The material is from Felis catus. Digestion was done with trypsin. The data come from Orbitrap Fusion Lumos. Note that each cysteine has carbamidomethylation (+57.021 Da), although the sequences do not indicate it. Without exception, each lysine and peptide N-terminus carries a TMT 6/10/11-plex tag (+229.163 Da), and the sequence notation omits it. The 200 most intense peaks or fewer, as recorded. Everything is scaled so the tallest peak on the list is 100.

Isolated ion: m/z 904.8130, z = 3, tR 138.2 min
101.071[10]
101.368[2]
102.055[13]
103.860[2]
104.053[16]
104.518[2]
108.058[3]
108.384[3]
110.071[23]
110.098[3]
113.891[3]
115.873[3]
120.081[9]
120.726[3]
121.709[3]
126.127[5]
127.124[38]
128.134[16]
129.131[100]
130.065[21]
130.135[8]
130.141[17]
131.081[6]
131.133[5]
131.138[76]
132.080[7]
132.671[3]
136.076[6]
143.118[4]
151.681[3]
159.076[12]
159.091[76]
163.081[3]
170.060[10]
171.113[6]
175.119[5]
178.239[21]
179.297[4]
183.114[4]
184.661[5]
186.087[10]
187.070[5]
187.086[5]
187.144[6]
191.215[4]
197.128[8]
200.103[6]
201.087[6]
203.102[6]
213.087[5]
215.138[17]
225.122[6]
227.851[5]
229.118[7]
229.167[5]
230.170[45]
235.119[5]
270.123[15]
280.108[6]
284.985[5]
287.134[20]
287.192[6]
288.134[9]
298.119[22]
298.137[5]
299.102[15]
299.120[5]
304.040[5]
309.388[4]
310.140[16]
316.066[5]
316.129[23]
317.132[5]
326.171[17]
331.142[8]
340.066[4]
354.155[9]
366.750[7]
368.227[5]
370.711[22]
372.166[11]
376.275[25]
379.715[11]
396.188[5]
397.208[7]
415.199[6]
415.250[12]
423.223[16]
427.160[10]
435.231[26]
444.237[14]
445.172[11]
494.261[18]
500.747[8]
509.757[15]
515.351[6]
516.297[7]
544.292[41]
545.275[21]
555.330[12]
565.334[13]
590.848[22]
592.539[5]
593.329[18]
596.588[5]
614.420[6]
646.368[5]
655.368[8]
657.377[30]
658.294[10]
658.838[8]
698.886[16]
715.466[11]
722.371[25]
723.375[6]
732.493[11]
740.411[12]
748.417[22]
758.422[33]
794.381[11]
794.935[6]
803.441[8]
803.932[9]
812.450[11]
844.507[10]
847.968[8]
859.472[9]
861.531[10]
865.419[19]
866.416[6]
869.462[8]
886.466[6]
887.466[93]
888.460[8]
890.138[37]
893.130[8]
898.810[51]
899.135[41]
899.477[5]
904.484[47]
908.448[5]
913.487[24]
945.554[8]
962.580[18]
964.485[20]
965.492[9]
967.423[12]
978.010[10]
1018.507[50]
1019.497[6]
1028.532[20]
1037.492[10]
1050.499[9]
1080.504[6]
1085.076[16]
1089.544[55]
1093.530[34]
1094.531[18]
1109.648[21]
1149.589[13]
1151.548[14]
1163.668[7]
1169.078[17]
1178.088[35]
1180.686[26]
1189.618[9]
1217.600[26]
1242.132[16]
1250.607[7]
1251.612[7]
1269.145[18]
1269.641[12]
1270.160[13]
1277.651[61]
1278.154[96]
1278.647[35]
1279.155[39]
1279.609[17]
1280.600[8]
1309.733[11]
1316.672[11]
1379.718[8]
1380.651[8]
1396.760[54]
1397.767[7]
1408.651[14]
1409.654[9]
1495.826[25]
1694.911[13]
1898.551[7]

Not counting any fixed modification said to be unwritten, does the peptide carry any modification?
No, nothing to report.

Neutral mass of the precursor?
Taking the proton mass 1.00728 off the m/z and then multiplying by 3 gives 2711.417 Da.

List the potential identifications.
GQELTEMAQVSEAFTETVRK
ID confidence: 99%

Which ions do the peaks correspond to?
- Q immonium, 101.071
- E immonium, 102.055
- M immonium, 104.053
- F immonium, 120.081
- reporter ion, 126.127
- reporter ion, 127.124
- reporter ion, 128.134
- reporter ion, 129.131
- reporter ion, 130.135
- reporter ion, 130.141
- reporter ion, 131.133
- reporter ion, 131.138
- internal LT-CO, 187.144
- internal LT-H2O, 197.128
- internal AQ, 200.103
- internal EA, 201.087
- internal LT, 215.138
- whole tag, 230.170
- b1, 287.192
- internal MAQ, 331.142
- y4²⁺, 366.750
- y1, 376.275
- b2, 415.250
- y2-NH3, 515.351
- a3, 516.297
- b3, 544.292
- y7²⁺, 555.330
- y8²⁺, 590.848
- y3-NH3, 614.420
- y9-H2O²⁺, 646.368
- y9²⁺, 655.368
- b4, 657.377
- y10²⁺, 698.886
- y4-NH3, 715.466
- y4, 732.493
- b5-H2O, 740.411
- y11²⁺, 748.417
- b5, 758.422
- y12-H2O²⁺, 803.441
- y12-NH3²⁺, 803.932
- y12²⁺, 812.450
- y5-NH3, 844.507
- y13²⁺, 847.968
- a6, 859.472
- y5, 861.531
- b6-H2O, 869.462
- b6, 887.466
- precursor-H2O³⁺, 898.810
- y14²⁺, 913.487
- y6-NH3, 945.554
- y6, 962.580
- y15²⁺, 978.010
- b7, 1018.507
- y16²⁺, 1028.532
- y17²⁺, 1085.076
- b8, 1089.544
- y7, 1109.648
- y18²⁺, 1149.589
- y8-NH3, 1163.668
- b19²⁺, 1169.078
- y8, 1180.686
- b9, 1217.600
- y9, 1309.733
- b10, 1316.672
- y10, 1396.760
- y10 M+1, 1397.767
- y11, 1495.826
- y13, 1694.911

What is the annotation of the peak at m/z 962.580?
Assignment for m/z 962.580: y6, i.e. the last 6 residues (TETVRK), charge 1+.